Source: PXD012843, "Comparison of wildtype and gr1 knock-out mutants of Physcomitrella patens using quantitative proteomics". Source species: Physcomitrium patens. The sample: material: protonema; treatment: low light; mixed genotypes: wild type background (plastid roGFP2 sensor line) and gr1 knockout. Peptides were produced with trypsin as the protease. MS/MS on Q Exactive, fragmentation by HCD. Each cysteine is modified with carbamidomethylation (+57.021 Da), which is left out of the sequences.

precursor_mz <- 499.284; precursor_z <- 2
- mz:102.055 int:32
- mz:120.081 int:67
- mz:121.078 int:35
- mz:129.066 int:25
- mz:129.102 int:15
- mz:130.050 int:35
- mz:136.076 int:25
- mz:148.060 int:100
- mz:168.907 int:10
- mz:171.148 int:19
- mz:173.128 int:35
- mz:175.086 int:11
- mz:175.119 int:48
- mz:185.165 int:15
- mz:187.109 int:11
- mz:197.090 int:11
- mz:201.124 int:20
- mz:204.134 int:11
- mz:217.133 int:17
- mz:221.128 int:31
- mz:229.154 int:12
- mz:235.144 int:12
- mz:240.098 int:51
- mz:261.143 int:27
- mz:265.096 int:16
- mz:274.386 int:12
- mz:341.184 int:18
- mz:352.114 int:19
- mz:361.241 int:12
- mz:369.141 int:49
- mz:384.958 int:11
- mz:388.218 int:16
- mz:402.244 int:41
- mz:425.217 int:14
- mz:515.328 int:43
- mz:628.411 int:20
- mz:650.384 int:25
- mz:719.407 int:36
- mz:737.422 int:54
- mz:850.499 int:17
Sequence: KPDPVISLE [0.98]
Modifications: none
Theoretical neutral mass: 996.5492 Da
Explained intensity: 32%
Bonds covered: 4 of 8
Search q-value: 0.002
From protein: Plastocyanin-like domain-containing protein (LOC112273318, A0A2K1IW34)
Position in protein: 404-412
Organism: Physcomitrium patens
Measured neutral mass: 996.553 Da
Peptide ends: one end was not made by the enzyme
Residues the ladder does not order: K1-D3, P4-I6
Peaks accounted for:
- y1, 148.060
- y2, 261.143
- b3, 341.184
- b6, 650.384
- b7, 737.422
- b8, 850.499
- y1-H2O, 130.050
- b7-H2O, 719.407
- E immonium, 102.055